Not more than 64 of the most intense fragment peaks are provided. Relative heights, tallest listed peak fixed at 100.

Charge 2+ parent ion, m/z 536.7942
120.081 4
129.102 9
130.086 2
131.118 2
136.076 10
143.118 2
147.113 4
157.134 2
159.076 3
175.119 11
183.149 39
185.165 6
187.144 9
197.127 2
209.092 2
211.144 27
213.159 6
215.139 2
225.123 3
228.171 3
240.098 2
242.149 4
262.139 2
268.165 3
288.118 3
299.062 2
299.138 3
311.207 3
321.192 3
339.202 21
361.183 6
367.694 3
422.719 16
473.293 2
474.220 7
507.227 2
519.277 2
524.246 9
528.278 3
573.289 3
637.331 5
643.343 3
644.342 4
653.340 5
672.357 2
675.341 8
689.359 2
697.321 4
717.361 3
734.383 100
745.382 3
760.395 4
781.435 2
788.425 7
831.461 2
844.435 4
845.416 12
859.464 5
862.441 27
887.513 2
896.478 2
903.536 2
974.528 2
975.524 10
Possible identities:
- PLQPIYGER [99%]
Modifications: none
Elemental formula: C49H77N13O14
Calculated mass: 1071.5713 Da
Error: +2.4 ppm
Share of listed intensity explained: 68%
Backbone bonds with an ion: 7 of 8
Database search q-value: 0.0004
Cleavage: one end was not made by the enzyme
Peak labels: 175.12 [y1+ +R], 361.18 [y3+ +GE], 524.25 [y4+ +Y], 637.33 [y5+ +I], 734.38 [y6+ +P], 367.69 [y6++], 862.44 [y7+ +Q], 975.52 [y8+ +L], 211.14 [b2+ +PL], 339.20 [b3+ +Q], 717.36 [y6-NH3+], 844.44 [y7-H2O+], 845.42 [y7-NH3+], 422.72 [y7-H2O++], 321.19 [b3-H2O+], 183.15 [a2+], 311.21 [a3+], 528.28 [prec-NH3++], 242.15 [int. LQ], 136.08 [immonium Y]

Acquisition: Enzymatic digestion was performed using trypsin. Frag. method: HCD.